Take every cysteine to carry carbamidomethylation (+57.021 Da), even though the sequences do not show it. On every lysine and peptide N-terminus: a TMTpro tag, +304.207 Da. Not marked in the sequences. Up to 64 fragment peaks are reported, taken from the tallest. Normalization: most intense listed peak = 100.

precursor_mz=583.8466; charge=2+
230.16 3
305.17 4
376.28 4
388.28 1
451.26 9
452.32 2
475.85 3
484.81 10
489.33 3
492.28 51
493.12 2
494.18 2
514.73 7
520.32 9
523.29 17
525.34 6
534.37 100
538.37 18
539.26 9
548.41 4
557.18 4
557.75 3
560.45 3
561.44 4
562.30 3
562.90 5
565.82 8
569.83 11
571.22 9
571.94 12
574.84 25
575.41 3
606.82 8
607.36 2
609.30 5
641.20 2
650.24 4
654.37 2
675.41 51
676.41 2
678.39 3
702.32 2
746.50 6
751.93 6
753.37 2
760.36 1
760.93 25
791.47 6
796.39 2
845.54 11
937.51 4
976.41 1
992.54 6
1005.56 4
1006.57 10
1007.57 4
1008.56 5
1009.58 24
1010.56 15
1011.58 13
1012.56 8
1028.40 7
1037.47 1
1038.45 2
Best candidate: ALADAVFR
Match confidence: 99%
PTMs: only the fixed ones
Molecular formula: C47[13C]7H88N12[15N]2O14
Calculated monoisotopic mass: 1165.6780 Da
Share of listed intensity explained: 29%
Cleavages seen: 7 of 7
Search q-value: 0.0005
Order taken from the database: none
Peak labels:
  492.28 y4
  675.41 b4
  574.84 p-18^2
  845.54 b6
  791.47 y7
  992.54 b7
  746.50 b5
  376.28 b1
  305.17 y2-17
  489.33 b2
  560.45 b3
  678.39 y6
  493.12 y4 iso1
  676.41 b4 iso1

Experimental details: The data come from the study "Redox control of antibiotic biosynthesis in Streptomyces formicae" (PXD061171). The sample was sourced from Streptomyces formicae. Recorded for this sample: material: whole-cell biomass; medium: SFM agar; time: 5 days growth. The peptides come from proteins digested with trypsin. Fragmentation by CID; spectra measured on Orbitrap Eclipse. Fragments were measured at unit resolution, so match them within 0.5 m/z.